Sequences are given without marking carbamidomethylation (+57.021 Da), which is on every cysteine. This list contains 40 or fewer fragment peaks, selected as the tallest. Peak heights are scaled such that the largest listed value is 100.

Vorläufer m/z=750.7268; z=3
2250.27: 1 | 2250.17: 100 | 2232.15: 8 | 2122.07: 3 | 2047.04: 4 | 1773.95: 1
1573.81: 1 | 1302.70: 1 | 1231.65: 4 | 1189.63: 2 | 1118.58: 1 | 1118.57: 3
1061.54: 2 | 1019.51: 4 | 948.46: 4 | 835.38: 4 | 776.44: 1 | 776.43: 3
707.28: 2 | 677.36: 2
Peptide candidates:
* KGTQYVVQDLGIIKDDASN(+0.98)GK (prob. 0.90)
Formula: C97H160N26O35 | Precursor mass error: +2.1 ppm | Intensity explained: 93% | Precursor neutral mass: 2249.159 Da
Identified fragments: b6 (677.36), y7 (707.28), b7 (776.43), y8 (835.38), y9 (948.46), b9 (1019.51), y10 (1061.54), y11 (1118.57), b11 (1189.63), y12 (1231.65), b12 (1302.70), y15 (1573.81), b16 (1773.95), b19 (2047.04), y20 (2122.07), prec (2250.17)

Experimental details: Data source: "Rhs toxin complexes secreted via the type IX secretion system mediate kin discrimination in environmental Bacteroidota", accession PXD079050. This one is from Chryseobacterium nematophagum. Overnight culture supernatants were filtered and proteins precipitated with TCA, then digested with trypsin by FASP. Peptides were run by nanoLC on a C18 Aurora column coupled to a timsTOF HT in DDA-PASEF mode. Experimental condition: material: culture supernatant (secreted proteins); genotype: wild type; time: overnight culture; extract: TCA precipitation. Protease used: trypsin. MS/MS acquired on timsTOF HT.